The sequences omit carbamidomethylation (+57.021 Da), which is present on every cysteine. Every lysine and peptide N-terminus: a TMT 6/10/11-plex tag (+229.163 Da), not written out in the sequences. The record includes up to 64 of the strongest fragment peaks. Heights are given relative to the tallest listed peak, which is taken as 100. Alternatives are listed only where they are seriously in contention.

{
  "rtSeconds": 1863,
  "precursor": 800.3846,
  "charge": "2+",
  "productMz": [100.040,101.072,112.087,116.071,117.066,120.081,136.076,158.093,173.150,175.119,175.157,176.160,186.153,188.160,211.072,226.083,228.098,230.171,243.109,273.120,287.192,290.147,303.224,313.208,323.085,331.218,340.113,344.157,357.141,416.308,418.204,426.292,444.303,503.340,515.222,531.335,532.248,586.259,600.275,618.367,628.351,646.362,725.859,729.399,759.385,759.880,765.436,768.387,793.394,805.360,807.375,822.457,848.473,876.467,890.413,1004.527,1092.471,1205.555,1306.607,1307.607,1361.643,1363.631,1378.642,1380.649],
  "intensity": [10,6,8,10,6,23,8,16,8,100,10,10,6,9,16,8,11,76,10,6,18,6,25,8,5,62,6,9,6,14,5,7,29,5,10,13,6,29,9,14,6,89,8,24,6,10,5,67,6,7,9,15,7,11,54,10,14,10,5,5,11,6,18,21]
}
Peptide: TISDM(ox)FQNQDR (0.99)
Mods: oxidation on M5 | Molecular formula: C63[13C]4H107N18[15N]O24S | Monoisotopic mass: 1598.7562 Da | Mass error: -0.9 ppm | Matched intensity: 69% | Bonds covered: 9 of 10 | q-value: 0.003 | Species: Mus musculus | Observed mass: 1598.755 Da | Residues whose order the peaks leave open: F6-Q7
Ions assigned:
175.12	y1
290.15	y2
418.20	y3
532.25	y4
807.38	y6
331.22	b1
444.30	b2
531.34	b3
646.36	b4
793.39	b5
158.09	y1-NH3
273.12	y2-NH3
515.22	y4-NH3
890.41	y7-CH4SO
1092.47	y9-CH4SO
1205.56	y10-CH4SO
426.29	b2-H2O
628.35	b4-H2O
729.40	b5-CH4SO
876.47	b6-CH4SO
1004.53	b7-CH4SO
303.22	a1
416.31	a2
503.34	a3
618.37	a4
768.39	precursor-CH4SO²⁺
243.11	int(QN)
101.07	imm. Q
112.09	imm. R-NH3
120.08	imm. F
230.17	intact tag

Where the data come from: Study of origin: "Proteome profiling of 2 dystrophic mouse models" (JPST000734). Source organism: Mus musculus. Recorded for this sample: strain: C57BL/6 background; material: tibialis anterior muscle; health: mixed: healthy and Duchenne muscular dystrophy models; multiplexed genotypes: wild type, mdx, mdx52 (3 mice each); fraction: IEF fraction 25. The enzyme used for digestion was trypsin. The fragmentation method was HCD, and the measurements were made on Q Exactive.